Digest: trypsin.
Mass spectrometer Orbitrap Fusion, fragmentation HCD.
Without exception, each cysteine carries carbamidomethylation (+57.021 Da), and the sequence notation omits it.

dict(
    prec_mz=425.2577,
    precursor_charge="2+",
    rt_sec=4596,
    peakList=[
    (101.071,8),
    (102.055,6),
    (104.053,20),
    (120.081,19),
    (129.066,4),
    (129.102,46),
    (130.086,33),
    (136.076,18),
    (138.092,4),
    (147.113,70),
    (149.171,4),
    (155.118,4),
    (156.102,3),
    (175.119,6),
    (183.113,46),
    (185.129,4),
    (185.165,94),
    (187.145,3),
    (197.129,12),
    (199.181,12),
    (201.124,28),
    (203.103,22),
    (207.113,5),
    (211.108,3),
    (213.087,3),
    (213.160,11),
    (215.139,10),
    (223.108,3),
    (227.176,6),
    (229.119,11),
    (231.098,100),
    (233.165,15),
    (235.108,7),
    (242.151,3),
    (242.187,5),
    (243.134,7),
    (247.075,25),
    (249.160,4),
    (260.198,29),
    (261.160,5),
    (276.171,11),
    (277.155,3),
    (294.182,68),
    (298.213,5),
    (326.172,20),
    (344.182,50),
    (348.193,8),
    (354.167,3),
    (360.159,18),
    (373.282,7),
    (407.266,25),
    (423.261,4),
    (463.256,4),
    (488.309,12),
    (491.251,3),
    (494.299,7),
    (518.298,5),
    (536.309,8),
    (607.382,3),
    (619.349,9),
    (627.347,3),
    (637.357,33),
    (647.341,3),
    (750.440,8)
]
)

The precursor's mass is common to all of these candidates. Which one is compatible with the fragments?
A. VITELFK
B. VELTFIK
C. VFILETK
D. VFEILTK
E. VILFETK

A

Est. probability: 99%
Assignments: 102.055 is imm(E), 120.081 is imm(F), 129.102 is y1-H2O+, 130.086 is y1-NH3+, 147.113 is y1+, 185.165 is a2+, 213.160 is b2+, 276.171 is y2-H2O+, 277.155 is y2-NH3+, 294.182 is y2+, 326.172 is internal-ITE-H2O, 344.182 is internal-ITE, 407.266 is y3+, 491.251 is internal-TELF, 518.298 is y4-H2O+, 536.309 is y4+, 619.349 is y5-H2O+, 637.357 is y5+, 750.440 is y6+